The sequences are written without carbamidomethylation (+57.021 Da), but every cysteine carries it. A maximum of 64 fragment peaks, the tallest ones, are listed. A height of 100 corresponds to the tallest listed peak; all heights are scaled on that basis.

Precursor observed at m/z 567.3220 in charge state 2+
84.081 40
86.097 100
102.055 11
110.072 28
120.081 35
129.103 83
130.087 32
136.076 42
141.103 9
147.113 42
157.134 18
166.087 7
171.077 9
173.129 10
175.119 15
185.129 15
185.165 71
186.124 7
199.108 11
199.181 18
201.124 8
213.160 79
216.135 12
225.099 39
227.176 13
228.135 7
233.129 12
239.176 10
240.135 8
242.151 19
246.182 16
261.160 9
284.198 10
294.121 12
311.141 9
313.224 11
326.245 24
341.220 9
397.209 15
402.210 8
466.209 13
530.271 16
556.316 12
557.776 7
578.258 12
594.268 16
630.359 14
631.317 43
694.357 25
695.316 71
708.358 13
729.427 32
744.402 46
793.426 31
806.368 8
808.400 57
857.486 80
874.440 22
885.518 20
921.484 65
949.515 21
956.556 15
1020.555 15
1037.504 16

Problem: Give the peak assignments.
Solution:
86.097 → imm. L/I
729.427 → y7-CH4SO
793.426 → y7
694.357 → y6
949.515 → y9
885.518 → y9-CH4SO
242.151 → b3
157.134 → a2
175.119 → y1
185.129 → b2
956.556 → y10-CH4SO
1020.555 → y10
630.359 → y6-CH4SO
313.224 → a4
341.220 → b4

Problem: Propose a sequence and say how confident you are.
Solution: LAGVVTM(ox)AVTR
Estimated confidence: 0.99